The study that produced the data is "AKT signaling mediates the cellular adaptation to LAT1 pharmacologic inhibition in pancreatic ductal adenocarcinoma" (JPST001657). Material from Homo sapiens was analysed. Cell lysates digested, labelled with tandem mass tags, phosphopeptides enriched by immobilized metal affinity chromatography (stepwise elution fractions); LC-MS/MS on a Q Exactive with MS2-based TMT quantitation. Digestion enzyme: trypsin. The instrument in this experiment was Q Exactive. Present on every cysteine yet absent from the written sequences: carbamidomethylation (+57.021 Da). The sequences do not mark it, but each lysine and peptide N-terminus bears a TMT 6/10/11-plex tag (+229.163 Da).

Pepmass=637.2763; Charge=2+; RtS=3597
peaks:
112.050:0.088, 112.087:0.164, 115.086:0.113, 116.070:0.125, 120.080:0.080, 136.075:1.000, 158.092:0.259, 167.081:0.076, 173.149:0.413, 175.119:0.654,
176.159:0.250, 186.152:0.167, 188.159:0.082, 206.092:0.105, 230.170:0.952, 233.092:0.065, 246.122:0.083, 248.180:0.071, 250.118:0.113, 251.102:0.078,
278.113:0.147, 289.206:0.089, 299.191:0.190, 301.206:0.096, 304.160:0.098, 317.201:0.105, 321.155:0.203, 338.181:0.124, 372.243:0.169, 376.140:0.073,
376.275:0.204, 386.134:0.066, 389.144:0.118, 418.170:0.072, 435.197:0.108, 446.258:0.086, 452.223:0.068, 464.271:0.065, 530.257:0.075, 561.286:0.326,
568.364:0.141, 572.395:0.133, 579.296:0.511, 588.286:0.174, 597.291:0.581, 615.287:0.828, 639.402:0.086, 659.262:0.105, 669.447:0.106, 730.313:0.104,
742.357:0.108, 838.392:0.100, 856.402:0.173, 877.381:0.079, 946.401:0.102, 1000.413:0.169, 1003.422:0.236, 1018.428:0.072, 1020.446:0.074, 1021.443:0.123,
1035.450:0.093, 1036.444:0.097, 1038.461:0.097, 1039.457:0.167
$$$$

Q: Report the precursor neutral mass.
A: The calculation (m/z − 1.00728) × 2 returns 1272.538 Da.

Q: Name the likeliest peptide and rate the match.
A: S(ph)FDYNYR
Posterior probability: 0.99
Other candidates: none

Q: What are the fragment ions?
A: R-17 immonium 112.087, F immonium 120.080, Y immonium 136.075, y1-17 158.092, y1 175.119, whole tag 230.170, y2-17 321.155, y2 338.181, y3-17 435.197, b2-98 446.258, y3 452.223, b3-98 561.286, prec-98^2 588.286, y4 615.287, b3 659.262, y5 730.313, b5-98 838.392, y6 877.381